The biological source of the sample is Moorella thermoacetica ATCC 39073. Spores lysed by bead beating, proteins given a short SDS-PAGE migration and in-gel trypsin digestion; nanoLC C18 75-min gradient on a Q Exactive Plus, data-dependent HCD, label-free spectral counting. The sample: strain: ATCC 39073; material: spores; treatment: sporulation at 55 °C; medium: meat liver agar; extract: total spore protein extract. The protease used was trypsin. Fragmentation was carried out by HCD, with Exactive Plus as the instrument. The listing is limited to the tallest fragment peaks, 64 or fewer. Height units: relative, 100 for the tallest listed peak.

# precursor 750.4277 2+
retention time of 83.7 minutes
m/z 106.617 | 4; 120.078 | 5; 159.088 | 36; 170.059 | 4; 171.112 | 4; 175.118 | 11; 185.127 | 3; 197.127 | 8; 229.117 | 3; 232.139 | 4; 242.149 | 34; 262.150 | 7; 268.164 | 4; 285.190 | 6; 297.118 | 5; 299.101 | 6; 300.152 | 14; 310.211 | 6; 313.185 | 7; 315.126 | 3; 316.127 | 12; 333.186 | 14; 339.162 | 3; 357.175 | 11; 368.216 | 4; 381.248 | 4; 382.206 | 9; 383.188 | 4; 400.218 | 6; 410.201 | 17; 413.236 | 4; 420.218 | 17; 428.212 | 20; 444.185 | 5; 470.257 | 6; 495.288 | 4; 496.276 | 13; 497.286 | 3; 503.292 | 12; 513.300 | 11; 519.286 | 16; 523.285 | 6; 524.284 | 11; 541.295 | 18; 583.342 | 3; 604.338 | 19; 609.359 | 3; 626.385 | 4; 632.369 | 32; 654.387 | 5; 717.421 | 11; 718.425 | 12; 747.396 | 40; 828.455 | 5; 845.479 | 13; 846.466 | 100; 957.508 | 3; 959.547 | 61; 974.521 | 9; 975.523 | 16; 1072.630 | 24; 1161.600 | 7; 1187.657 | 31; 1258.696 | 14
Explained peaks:
| m/z | ion |
|---|---|
| 846.47 | y8 |
| 959.55 | y9 |
| 747.40 | y7 |
| 242.15 | b3 |
| 632.37 | y6 |
| 1187.66 | y11 |
| 1072.63 | y10 |
| 428.21 | b5 |
| 541.30 | b6 |
| 420.22 | y4 |
| 410.20 | b5-H2O |
| 519.29 | y5 |
| 1258.70 | y12 |
| 300.15 | LAD internal |
| 333.19 | y3 |
| 357.18 | GLAD internal |
| 513.30 | a6 |
| 175.12 | y1 |
| 313.19 | b4 |
| 523.29 | b6-H2O |
| 285.19 | a4 |
| 400.22 | a5 |
| 828.46 | y8-H2O |
| 413.24 | LADL internal |
| 232.14 | y2 |
| 171.11 | GL internal |
| 185.13 | LA internal |
| 229.12 | DL internal |
Match: AGLADLIVDIVSTGR, almost certain
Elemental formula: C65H114N18O22
Theoretical neutral mass: 1498.8355 Da
Share of listed intensity explained: 65%
Bond coverage: 12 of 14
Measured neutral mass: 1498.841 Da
Residues the ladder does not order: A1-L3